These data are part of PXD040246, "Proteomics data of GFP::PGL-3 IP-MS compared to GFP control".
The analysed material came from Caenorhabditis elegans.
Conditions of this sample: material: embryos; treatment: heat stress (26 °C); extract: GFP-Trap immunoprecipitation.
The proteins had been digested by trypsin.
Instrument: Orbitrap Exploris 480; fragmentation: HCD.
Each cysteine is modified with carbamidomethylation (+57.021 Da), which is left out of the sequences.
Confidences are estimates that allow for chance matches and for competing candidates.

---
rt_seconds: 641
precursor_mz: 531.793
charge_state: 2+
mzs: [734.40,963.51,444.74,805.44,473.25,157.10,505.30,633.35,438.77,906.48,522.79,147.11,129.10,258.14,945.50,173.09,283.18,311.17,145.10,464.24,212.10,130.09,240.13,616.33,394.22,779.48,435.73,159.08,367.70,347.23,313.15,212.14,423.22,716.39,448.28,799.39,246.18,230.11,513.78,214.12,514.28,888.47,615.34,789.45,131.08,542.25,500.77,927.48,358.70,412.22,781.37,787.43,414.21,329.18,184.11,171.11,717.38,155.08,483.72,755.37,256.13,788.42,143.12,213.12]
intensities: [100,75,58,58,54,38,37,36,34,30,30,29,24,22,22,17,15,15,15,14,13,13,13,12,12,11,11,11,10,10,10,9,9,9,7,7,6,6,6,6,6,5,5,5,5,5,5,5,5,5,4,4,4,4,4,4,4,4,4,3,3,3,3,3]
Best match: VGTATQGTTVK, 99%
Monoisotopic mass: 1061.5717 Da
Share of listed intensity explained: 81%
Bonds covered: 10 of 10
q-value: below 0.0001
From protein: Mediator of RNA polymerase II transcription subunit 20 (mdt-20, Q9N5A1)
Residues: 119-129
Species: Caenorhabditis elegans
Annotation:
ion	m/z
a2	129.10
y1-NH3	130.09
internal GT-CO	131.08
internal TA-CO	145.10
y1	147.11
internal TA-H2O	155.08
b2	157.10
internal GT	159.08
internal TA	173.09
internal TQ-H2O	212.10
internal TQ	230.11
b3-H2O	240.13
y2	246.18
b3	258.14
b4-H2O	311.17
b4	329.18
y3	347.23
y7-H2O 2+	358.70
y7 2+	367.70
y8-H2O 2+	394.22
b5-H2O	412.22
y9-H2O 2+	444.74
y4	448.28
y10-H2O 2+	473.25
y5	505.30
p-H2O 2+	522.79
y6-H2O	615.34
y6-NH3	616.33
y6	633.35
y7-H2O	716.39
y7	734.40
y8-H2O	787.43
b9-H2O	799.39
y8	805.44
y9-H2O	888.47
y9	906.48
y10-H2O	945.50
y10	963.51